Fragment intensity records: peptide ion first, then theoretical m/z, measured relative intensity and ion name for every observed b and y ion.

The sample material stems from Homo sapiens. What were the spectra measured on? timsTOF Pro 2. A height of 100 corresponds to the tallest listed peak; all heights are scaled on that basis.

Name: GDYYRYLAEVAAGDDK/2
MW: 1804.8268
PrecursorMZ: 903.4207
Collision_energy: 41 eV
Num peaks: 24
262.140 94 y2
336.119 24 b3
377.167 47 y3
434.188 14 y4
499.182 4 b4
505.225 100 y5
576.262 96 y6
655.283 42 b5
675.331 41 y7
804.373 47 y8
818.347 33 b6
875.411 25 y9
931.431 30 b7
988.495 13 y10
1002.468 24 b8
1131.510 36 b9
1151.558 9 y11
1230.579 27 b10
1301.616 17 b11
1307.659 15 y12
1372.653 17 b12
1429.675 27 b13
1544.702 18 b14
1659.729 7 b15

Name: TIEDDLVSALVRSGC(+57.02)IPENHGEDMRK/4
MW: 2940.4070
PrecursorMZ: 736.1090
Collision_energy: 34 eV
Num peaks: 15
215.139 40 b2
434.254 32 y3
459.209 56 b4
493.727 44 y8^2+
549.281 46 y4
574.235 47 b5
606.775 100 y10^2+
687.320 53 b6
735.345 41 y6
872.404 32 y7
873.420 37 b8
999.486 56 y17^2+
1078.520 28 y19^2+
1212.543 21 y10
1242.110 34 y22^2+

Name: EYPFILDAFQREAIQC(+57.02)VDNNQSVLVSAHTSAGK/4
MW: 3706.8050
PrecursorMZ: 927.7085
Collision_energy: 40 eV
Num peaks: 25
293.113 100 b2
429.227 67 y9^2+
463.251 54 y5
537.234 22 b4
600.310 28 y6
650.318 90 b5
671.347 56 y7
756.892 52 y15^2+
758.379 33 y8
763.403 10 b6
790.891 42 b13^2+
814.405 34 y16^2+
847.433 69 b14^2+
857.448 48 y9
863.940 34 y17^2+
911.462 33 b15^2+
943.955 63 y18^2+
970.532 32 y10
1007.984 53 y19^2+
1064.526 43 y20^2+
1069.600 21 y11
1096.535 40 b9
1156.632 38 y12
1224.594 21 b10
1284.691 17 y13

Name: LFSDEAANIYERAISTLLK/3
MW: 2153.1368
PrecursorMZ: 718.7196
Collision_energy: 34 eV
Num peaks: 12
261.160 56 b2
463.219 48 b4
592.261 41 b5
663.298 57 b6
746.430 50 y13^2+
781.949 100 y14^2+
846.470 7 y15^2+
903.983 49 y16^2+
947.499 82 y17^2+
947.981 70 b17^2+
1021.034 99 y18^2+
1306.773 30 y11

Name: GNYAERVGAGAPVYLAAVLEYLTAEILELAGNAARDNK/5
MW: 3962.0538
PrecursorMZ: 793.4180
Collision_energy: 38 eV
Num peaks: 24
572.281 86 b12^2+
603.321 40 y5
621.815 100 b13^2+
691.316 54 b6
703.347 88 b14^2+
759.889 73 b15^2+
790.384 46 b7
792.921 63 y15^2+
795.407 63 b16^2+
830.926 85 b17^2+
843.444 38 y16^2+
847.406 68 b8
899.987 75 y17^2+
916.460 47 y9
981.518 66 y18^2+
1046.039 63 y19^2+
1046.501 78 b11
1102.582 61 y20^2+
1158.586 42 y11
1187.634 73 y22^2+
1223.153 84 y23^2+
1242.623 60 b13
1384.754 37 y13
1405.686 43 b14

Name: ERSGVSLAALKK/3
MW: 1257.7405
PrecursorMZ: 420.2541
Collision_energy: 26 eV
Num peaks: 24
265.687 13 y5^2+
275.208 45 y2
286.151 10 b2
308.656 11 b6^2+
322.229 7 y6^2+
365.745 12 y7^2+
373.183 16 b3
388.292 49 y3
400.717 10 b8^2+
430.204 46 b4
436.235 12 b9^2+
443.790 12 y9^2+
459.329 70 y4
529.273 12 b5
530.366 100 y5
556.825 16 b11^2+
565.356 7 y11^2+
616.305 17 b6
643.450 23 y6
729.389 53 b7
730.482 25 y7
800.426 9 b8
871.463 14 b9
984.547 8 b10